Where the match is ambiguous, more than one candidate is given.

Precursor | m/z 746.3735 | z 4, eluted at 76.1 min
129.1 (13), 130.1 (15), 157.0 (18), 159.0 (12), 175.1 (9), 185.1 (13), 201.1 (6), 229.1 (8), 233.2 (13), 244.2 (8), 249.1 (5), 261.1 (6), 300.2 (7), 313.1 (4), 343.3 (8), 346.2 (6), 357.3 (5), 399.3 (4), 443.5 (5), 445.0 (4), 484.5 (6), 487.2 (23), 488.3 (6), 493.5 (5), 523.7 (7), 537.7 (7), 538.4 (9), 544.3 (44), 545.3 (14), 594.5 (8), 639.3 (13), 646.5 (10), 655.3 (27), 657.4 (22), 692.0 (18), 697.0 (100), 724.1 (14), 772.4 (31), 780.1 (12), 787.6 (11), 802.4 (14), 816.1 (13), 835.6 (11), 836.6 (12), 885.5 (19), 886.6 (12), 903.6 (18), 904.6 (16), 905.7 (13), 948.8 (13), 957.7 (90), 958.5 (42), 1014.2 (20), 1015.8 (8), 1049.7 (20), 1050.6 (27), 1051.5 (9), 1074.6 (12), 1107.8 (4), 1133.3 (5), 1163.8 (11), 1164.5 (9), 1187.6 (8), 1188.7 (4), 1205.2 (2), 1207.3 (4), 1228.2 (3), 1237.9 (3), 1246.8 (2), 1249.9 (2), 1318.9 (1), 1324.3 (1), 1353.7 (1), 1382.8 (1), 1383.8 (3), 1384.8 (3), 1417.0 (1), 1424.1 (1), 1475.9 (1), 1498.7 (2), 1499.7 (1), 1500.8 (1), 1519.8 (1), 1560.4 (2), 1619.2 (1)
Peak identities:
y1 175.1
y4 487.2
y5 544.3
y6 657.4
y7 772.4
y8 885.5
y8++ 443.5
b12++ 692.0
b14++ 835.6
b16++ 957.7
b17++ 1014.2
b18++ 1049.7
b20++ 1163.8
y1-H2O 157.0
b3-NH3 399.3
W immonium 159.0
y4 iso1 488.3
y5 iso1 545.3
y8 iso1 886.6
ID: WTKPMRAGPEVEWTEDLALDLGPQSR (prob. 0.90)
Theoretical neutral mass: 2981.4705 Da | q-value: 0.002 | Source protein: Phospholipid transfer protein C2CD2L (C2cd2l, Q80X80) | Taxon: Mus musculus | Precursor neutral mass: 2981.465 Da | Residues whose order the peaks leave open: W1-E12, W13-T14, E15-D16, P23-S25

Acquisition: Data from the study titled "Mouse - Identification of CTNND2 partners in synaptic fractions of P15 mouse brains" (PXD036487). The biological material was derived from Mus musculus. Conditions of this sample: strain: Swiss; material: brain synaptic membrane fraction; time: postnatal day 15. Digestion: trypsin. The peptide ions were fragmented by HCD; the mass spectrometer was Orbitrap Fusion. MS2 resolution: low (0.5 m/z tolerance).